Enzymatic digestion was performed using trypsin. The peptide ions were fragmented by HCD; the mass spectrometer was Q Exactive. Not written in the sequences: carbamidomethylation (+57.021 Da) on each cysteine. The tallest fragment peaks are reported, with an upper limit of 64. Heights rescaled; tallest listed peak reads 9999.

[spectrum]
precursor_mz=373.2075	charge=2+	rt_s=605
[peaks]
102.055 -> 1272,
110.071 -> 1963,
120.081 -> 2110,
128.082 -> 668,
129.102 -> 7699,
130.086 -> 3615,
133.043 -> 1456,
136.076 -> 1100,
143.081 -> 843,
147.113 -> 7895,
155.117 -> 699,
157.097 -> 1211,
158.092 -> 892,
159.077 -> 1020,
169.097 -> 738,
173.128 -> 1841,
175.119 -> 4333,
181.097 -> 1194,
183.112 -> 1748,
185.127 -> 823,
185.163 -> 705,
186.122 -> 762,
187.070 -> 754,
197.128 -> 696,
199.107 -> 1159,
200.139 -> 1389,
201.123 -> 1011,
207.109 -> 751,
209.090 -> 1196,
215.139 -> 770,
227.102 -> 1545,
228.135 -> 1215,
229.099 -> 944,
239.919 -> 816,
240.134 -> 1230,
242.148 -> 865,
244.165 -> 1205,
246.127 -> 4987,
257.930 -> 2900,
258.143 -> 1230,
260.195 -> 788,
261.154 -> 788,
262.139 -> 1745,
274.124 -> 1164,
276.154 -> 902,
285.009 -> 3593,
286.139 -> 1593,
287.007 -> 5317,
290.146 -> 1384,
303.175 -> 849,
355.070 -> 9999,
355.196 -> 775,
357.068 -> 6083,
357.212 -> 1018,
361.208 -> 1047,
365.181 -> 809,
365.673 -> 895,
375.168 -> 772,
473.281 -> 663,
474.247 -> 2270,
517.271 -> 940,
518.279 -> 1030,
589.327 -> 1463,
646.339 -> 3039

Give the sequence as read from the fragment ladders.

Since the precursor at m/z 373.2075 has charge 2+, its neutral mass is 744.400 Da.

Take water plus a proton (19.018) as the start and read the y series from the C-terminus:
y1 147.113: +128.095 = K
y2 262.139: +115.026 = D
y3 361.208: +99.069 = V
y? 646.339: +285.131 = maybe E + R, or V + W; order not shown
Interval from the last y ion to the full peptide (MH+): 99.07 = V

b series read N-terminus first; origin at a proton (1.007):
b? 157.097: +156.090 = maybe R, or G + V; order not shown
b? 286.139: +129.042 = E

The complement of y 646.339 lies 57.02 from b 157.097: G
The complement of y 361.208 lies 99.07 from b 286.139: V

The peptide assignment is VGEVVDK, for which the calculated mass is 744.402 Da.

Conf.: 99%
Identified fragments: 147.113 is y1, 262.139 is y2, 361.208 is y3, 646.339 is y6, 157.097 is b2, 286.139 is b3, 130.086 is y1-NH3, 129.102 is a2, 258.143 is a3, 102.055 is imm. E